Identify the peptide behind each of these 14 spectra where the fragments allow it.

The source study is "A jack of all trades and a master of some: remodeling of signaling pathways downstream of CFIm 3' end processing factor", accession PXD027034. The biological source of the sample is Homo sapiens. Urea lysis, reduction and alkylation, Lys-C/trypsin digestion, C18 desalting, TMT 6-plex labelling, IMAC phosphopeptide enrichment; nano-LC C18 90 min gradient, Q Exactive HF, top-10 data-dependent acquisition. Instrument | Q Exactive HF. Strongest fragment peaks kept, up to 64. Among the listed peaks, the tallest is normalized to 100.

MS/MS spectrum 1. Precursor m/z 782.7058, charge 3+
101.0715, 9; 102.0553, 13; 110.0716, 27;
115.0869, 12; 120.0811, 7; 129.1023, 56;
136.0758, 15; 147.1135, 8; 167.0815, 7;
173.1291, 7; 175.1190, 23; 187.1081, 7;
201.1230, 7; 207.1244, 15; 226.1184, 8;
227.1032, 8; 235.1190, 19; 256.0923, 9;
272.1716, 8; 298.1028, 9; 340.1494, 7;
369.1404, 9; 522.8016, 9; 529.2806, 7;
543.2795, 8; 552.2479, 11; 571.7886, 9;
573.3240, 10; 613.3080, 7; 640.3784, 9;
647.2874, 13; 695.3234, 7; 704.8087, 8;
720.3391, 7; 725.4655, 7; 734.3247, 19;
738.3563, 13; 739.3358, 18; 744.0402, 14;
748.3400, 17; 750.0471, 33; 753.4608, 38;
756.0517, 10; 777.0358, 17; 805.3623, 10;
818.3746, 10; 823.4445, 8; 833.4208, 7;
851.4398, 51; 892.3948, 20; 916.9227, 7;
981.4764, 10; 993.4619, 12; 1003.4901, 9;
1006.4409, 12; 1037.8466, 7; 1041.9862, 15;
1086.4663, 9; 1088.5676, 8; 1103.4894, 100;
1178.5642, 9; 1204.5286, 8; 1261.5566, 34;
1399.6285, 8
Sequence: S(ph)RSLTLLPHGTPNSASPC(cam)SQR (0.45); SRS(ph)LTLLPHGTPNSASPC(cam)SQR (0.40); SRSLT(ph)LLPHGTPNSASPC(cam)SQR (0.15)
Peak identities (best match):
mz,ion
101.0715,immonium Q
110.0716,immonium H
173.1291,int(SL-CO)
175.1190,y1
201.1230,int(SL)
207.1244,int(PH-CO)
235.1190,int(PH)
522.8016,b10-H3PO4++
543.2795,b9++
552.2479,y10++
571.7886,b10++
573.3240,b11-H3PO4++
613.3080,b11-H2O++
640.3784,b6-H3PO4
647.2874,y5
720.3391,b6-H2O
734.3247,y6
738.3563,b6
739.3358,y14-H2O++
748.3400,y14++
750.0471,precursor-H3PO4+++
753.4608,b7-H3PO4
777.0358,precursor-NH3+++
805.3623,y7
823.4445,a7
833.4208,b7-H2O
851.4398,b7
892.3948,y8
1003.4901,y19-NH3++
1006.4409,y9
1103.4894,y10
1204.5286,y11
1261.5566,y12

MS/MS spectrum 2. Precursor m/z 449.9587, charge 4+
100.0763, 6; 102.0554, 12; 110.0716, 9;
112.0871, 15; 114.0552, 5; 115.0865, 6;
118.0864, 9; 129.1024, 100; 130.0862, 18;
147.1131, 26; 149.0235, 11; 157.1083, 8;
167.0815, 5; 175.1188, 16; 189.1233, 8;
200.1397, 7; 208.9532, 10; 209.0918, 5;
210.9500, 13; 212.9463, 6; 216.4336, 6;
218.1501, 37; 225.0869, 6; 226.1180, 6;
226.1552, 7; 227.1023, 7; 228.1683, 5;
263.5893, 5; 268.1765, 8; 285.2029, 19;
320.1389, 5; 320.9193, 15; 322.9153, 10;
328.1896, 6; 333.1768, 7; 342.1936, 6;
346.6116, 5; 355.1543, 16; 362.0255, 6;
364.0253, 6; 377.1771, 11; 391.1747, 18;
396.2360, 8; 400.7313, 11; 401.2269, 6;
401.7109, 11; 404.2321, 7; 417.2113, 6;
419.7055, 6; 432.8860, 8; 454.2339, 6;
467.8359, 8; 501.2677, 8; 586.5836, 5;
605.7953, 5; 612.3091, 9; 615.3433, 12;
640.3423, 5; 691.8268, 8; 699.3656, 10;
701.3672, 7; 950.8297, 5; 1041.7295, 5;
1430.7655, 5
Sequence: no peptide assigned

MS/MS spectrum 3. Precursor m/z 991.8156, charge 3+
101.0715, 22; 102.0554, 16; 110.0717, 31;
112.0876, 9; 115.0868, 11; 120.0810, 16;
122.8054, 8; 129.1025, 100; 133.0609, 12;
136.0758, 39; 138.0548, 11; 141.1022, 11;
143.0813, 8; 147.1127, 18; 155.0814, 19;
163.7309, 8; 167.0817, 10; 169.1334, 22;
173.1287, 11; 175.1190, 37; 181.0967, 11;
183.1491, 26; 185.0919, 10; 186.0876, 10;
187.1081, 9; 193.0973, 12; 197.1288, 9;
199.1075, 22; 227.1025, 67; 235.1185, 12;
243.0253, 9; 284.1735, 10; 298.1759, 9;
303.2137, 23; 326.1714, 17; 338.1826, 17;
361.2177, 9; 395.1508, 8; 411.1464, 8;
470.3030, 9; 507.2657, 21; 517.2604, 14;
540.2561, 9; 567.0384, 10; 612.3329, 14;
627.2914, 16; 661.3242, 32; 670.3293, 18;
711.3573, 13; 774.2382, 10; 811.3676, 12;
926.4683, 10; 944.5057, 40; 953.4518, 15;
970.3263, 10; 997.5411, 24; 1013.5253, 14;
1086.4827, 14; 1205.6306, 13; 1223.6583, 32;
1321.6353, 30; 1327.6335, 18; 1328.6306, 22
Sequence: no peptide assigned

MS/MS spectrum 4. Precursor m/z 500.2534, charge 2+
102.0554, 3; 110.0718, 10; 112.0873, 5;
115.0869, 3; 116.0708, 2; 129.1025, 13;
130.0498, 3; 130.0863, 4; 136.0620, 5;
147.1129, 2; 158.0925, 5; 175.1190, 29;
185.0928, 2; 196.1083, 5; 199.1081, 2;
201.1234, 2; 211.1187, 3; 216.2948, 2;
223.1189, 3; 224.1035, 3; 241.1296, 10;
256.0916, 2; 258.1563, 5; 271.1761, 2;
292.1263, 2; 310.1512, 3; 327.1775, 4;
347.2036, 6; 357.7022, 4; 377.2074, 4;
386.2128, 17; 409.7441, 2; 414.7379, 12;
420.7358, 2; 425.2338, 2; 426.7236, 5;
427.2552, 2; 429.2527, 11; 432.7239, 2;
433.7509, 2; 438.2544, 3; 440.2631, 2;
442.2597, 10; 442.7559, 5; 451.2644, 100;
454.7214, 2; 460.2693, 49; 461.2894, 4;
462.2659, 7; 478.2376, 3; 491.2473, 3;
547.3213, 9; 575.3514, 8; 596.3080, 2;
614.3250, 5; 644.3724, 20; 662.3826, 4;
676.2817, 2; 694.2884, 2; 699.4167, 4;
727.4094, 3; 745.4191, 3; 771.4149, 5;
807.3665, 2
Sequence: TRS(ph)LSSLR (0.95)
Precursor mass error: +1.2 ppm
Peak identities:
mz,ion
112.0873,immonium R-NH3
158.0925,y1-NH3
175.1190,y1
201.1234,int(LS)
223.1189,y4-NH3++
241.1296,b2-NH3
258.1563,b2
271.1761,y2-NH3
327.1775,b3-H3PO4
440.2631,b4-H3PO4
451.2644,precursor-H3PO4++
462.2659,y4
491.2473,precursor-H2O++
575.3514,y5
614.3250,b6-H3PO4
644.3724,y6-H3PO4
694.2884,b6-H2O
727.4094,b7-H3PO4
807.3665,b7-H2O

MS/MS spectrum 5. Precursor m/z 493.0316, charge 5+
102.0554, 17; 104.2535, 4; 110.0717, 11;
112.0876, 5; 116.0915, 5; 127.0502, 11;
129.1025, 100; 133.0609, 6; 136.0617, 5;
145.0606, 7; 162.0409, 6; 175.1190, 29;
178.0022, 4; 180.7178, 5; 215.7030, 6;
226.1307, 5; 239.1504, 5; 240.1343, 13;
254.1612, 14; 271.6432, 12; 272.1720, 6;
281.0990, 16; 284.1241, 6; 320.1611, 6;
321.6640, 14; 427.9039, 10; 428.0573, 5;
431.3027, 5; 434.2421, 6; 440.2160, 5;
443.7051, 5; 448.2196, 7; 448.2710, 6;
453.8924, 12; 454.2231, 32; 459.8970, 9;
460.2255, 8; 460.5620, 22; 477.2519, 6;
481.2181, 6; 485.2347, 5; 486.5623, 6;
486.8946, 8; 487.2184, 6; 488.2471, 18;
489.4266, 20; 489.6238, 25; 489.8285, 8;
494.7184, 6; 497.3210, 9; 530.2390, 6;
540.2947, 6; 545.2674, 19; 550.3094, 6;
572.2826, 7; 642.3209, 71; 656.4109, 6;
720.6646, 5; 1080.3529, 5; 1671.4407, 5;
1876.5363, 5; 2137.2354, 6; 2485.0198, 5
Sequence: unidentified

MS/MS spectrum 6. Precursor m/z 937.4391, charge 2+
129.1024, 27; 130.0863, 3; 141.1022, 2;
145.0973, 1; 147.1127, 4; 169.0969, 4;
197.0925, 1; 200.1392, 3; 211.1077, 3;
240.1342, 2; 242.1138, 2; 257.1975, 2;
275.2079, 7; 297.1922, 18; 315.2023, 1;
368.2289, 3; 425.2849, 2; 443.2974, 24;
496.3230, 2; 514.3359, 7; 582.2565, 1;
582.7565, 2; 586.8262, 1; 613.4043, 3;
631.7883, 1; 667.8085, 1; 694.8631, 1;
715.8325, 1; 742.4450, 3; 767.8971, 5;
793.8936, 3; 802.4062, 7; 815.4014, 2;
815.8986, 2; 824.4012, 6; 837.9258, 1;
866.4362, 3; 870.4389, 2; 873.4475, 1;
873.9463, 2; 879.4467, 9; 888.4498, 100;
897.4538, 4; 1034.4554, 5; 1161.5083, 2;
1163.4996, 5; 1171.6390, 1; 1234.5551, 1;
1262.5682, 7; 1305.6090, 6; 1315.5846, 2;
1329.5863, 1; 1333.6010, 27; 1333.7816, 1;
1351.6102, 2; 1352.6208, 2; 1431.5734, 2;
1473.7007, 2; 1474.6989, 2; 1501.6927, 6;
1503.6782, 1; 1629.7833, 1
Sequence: TAS(ph)FSESRADEVAPAKK (0.95)
Precursor mass error: +0.9 ppm
Peak identities:
mz,ion
129.1024,y1-H2O
130.0863,y1-NH3
141.1022,int(AP-CO)
145.0973,a2
147.1127,y1
169.0969,int(AP)
200.1392,int(AK)
240.1342,int(APA)
242.1138,b3-H3PO4
257.1975,y2-H2O
275.2079,y2
297.1922,int(PAK)
368.2289,int(APAK)
425.2849,y4-H2O
443.2974,y4
514.3359,y5
582.2565,b11-H3PO4++
582.7565,b11-H3PO4++ isotope
613.4043,y6
631.7883,b12-H3PO4++
715.8325,b14-H3PO4++
742.4450,y7
767.8971,y14++
802.4062,y15-H3PO4++
815.4014,b16-H3PO4++
815.8986,b16-H3PO4++ isotope
837.9258,y16-H3PO4++
888.4498,precursor-H3PO4++
1034.4554,b10-H3PO4
1163.4996,b11-H3PO4
1171.6390,y11
1262.5682,b12-H3PO4
1333.6010,b13-H3PO4
1431.5734,b13
1501.6927,b15-H3PO4
1629.7833,b16-H3PO4

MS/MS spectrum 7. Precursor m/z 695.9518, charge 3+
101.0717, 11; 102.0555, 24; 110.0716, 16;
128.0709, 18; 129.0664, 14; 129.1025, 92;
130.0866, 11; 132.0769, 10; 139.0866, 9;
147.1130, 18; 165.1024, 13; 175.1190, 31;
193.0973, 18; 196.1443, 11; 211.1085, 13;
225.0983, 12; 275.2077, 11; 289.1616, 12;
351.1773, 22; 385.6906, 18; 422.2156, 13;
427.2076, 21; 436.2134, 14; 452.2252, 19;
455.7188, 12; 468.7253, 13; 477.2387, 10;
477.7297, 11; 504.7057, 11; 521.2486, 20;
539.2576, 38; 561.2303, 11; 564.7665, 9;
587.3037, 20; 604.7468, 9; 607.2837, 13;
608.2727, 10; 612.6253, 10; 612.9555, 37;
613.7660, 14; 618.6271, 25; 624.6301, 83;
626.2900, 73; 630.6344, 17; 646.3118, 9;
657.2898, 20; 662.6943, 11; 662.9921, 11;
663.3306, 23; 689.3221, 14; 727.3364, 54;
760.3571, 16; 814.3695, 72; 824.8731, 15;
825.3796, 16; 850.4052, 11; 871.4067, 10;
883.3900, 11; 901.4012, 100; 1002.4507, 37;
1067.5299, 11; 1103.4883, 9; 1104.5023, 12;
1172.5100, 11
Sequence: QIS(ph)RHNS(ph)TTSSTSSGGYR (0.85); QIS(ph)RHNST(ph)TSSTSSGGYR (0.10)
Precursor mass error: +1.0 ppm
Peak identities (best match):
mz,ion
101.0717,a1
110.0716,immonium H
175.1190,y1
452.2252,y4
521.2486,y5-H2O
539.2576,y5
608.2727,y6-H2O
626.2900,y6
727.3364,y7
814.3695,y8
883.3900,y9-H2O
901.4012,y9
1002.4507,y10
1103.4883,y11
1104.5023,y11 isotope
1172.5100,y12-H3PO4

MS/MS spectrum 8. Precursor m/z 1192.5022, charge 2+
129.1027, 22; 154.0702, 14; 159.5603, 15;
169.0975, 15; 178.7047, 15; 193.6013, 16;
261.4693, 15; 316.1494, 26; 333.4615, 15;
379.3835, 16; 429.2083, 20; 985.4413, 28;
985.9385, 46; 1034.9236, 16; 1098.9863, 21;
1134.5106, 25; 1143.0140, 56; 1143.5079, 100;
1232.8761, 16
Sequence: unidentified

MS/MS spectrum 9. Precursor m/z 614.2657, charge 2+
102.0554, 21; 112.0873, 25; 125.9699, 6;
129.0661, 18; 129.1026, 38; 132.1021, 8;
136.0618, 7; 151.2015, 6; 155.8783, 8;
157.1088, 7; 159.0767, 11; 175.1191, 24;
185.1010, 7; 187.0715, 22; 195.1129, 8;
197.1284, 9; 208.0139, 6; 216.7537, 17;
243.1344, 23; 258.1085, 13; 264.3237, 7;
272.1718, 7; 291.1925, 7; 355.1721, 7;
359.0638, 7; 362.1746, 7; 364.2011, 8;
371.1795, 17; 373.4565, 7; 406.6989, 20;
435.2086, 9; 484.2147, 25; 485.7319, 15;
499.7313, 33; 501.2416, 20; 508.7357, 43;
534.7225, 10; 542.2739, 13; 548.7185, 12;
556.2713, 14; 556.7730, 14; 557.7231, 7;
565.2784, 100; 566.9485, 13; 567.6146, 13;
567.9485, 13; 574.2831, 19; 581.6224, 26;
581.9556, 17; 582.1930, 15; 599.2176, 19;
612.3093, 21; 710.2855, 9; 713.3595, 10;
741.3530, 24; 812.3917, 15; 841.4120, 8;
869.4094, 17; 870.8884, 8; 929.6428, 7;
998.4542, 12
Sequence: RS(ph)EEKEAGEI (0.99)
Precursor mass error: -0.9 ppm
Peak identities:
mz,ion
102.0554,immonium E
112.0873,immonium R-NH3
132.1021,y1
243.1344,y2-H2O
258.1085,int(EAG)
355.1721,b3-H3PO4
406.6989,b7-H3PO4++
435.2086,b8-H3PO4++
499.7313,b9-H3PO4++
548.7185,b9++
565.2784,precursor-H3PO4++
582.1930,b4
612.3093,b5-H3PO4
710.2855,b5
741.3530,b6-H3PO4
812.3917,b7-H3PO4
869.4094,b8-H3PO4
998.4542,b9-H3PO4

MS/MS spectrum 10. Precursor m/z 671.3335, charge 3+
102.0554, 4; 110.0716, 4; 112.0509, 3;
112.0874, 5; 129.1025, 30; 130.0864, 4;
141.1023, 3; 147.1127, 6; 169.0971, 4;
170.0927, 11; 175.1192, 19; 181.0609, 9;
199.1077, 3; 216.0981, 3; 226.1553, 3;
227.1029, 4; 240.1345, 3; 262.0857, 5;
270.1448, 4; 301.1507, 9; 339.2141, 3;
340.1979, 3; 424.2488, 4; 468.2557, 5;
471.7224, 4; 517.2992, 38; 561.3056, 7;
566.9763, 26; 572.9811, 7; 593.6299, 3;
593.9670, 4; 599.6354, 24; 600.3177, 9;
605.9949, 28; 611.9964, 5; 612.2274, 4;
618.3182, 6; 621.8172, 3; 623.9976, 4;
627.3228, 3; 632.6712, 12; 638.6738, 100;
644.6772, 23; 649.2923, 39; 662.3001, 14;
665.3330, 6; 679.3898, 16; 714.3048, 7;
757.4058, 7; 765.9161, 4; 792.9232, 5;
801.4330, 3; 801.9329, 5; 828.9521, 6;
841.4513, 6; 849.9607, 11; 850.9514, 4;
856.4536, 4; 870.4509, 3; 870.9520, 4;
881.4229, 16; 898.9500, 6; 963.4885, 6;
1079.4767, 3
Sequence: not identified

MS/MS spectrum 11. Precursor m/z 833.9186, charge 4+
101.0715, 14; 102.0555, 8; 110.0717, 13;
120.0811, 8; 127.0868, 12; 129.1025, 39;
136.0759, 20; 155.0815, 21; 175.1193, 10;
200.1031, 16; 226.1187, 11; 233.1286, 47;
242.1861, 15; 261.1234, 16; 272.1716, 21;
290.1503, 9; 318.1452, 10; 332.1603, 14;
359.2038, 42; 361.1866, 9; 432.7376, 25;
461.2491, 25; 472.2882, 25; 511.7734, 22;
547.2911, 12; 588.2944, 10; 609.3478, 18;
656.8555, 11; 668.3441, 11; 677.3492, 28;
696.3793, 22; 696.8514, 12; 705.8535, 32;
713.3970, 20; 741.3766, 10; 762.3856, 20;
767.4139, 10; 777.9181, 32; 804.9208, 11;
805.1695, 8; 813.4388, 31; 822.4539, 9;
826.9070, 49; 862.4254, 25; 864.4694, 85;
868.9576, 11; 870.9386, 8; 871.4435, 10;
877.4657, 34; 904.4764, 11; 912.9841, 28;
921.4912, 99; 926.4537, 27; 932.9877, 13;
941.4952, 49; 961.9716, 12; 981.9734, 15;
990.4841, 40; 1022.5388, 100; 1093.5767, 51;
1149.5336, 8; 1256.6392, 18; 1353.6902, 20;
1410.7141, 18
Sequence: KLS(ph)LQERPAGSYLEAQAGPYATGPASHISPR (0.70); KLSLQERPAGS(ph)YLEAQAGPYATGPASHISPR (0.25)
Peak identities (best match):
mz,ion
101.0715,immonium Q
102.0555,immonium E
110.0717,immonium H
127.0868,int(GP-CO)
136.0759,immonium Y
155.0815,int(GP)
175.1193,y1
200.1031,int(AQ)
226.1187,int(PAG)
233.1286,int(PY-CO)
242.1861,b2
261.1234,int(PY)
272.1716,y2
318.1452,int(GPY)
332.1603,int(PYA)
359.2038,y3
432.7376,y8++
461.2491,y9++
472.2882,y4
511.7734,y10++
547.2911,y11++
609.3478,y5
656.8555,b12-H3PO4++
668.3441,y13-H2O++
677.3492,y13++
696.3793,y6
713.3970,b13-H3PO4++
741.3766,y15++
762.3856,b13++
767.4139,y7
777.9181,b14-H3PO4++
813.4388,b15-H3PO4++
826.9070,b14++
862.4254,b15++
864.4694,y8
877.4657,b16-H3PO4++
912.9841,b17-H3PO4++
921.4912,y9
926.4537,b16++
941.4952,b18-H3PO4++
961.9716,b17++
981.9734,b18-NH3++
990.4841,b18++
1022.5388,y10
1093.5767,y11
1256.6392,y12
1353.6902,y13

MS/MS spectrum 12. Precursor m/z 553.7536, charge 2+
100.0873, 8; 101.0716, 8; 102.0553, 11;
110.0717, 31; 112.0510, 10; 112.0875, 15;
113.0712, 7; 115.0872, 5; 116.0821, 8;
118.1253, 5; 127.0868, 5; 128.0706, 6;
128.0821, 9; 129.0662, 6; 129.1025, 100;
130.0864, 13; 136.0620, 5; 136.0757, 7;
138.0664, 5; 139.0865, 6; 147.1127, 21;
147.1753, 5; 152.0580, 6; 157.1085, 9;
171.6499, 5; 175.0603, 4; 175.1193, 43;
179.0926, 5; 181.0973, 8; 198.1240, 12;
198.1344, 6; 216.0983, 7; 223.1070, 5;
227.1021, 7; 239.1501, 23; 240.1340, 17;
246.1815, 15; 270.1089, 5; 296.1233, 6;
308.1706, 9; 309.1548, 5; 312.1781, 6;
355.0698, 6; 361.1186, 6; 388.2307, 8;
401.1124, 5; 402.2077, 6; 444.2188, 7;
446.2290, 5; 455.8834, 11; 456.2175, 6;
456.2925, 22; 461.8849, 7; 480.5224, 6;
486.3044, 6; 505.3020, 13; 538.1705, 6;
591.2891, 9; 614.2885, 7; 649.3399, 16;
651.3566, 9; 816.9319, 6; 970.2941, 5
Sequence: no confident match

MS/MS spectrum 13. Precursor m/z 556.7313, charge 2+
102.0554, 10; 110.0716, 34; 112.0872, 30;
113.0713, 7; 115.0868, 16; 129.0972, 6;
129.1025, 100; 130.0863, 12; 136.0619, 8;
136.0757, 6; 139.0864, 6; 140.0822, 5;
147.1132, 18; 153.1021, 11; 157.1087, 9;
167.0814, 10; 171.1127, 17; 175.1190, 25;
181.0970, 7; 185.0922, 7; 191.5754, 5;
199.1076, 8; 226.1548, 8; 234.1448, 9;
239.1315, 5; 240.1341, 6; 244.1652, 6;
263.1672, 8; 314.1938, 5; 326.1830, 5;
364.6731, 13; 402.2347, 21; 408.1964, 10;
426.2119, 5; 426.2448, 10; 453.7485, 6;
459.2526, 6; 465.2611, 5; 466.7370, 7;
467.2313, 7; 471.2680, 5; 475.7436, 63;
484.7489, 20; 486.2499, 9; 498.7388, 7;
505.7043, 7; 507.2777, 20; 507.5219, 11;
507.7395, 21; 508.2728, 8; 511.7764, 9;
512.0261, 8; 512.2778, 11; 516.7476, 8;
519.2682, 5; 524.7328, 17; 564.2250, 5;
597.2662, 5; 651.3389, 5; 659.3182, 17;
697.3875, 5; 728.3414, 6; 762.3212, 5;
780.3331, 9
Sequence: no peptide assigned

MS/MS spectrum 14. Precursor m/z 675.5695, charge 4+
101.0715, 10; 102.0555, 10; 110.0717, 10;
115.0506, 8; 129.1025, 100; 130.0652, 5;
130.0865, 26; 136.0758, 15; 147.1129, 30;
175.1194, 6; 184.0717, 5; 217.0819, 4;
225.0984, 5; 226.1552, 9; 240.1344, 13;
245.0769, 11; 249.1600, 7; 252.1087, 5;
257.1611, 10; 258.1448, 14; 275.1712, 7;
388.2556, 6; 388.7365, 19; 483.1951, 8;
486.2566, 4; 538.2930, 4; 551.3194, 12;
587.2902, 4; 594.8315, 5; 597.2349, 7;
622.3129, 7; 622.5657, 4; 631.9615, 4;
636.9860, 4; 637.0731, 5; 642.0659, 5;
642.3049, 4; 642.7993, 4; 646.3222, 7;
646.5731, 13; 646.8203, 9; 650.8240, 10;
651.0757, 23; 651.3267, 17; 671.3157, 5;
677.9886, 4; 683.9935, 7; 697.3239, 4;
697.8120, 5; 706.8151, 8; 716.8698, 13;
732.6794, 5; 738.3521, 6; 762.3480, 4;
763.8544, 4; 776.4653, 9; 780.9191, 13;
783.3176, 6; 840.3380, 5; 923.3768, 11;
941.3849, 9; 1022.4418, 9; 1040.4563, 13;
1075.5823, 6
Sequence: not identified